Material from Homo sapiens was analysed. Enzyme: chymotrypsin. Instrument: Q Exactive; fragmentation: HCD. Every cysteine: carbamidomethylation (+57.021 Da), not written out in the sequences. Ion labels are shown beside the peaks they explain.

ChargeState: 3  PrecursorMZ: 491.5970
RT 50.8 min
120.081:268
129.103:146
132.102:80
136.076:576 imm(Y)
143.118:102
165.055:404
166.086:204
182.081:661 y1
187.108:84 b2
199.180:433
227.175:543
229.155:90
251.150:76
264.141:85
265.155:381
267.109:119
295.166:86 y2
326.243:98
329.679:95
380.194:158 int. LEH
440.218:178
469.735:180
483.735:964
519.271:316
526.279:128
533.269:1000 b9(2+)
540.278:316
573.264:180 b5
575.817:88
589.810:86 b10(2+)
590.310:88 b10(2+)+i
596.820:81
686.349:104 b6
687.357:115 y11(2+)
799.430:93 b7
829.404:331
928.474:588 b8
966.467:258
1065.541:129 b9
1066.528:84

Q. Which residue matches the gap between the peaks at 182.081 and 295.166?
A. Delta = 113.085; match: leucine or isoleucine (L/I) (residue mass 113.084).

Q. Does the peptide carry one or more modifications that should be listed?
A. None to report.

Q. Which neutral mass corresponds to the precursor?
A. 1471.769 Da; that is (m/z − 1.00728) times 3.

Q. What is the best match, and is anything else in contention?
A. VSDRDILEHIIY
ID confidence: high, 99%

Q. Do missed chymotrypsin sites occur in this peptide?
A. Yes: after L7 (1 in all).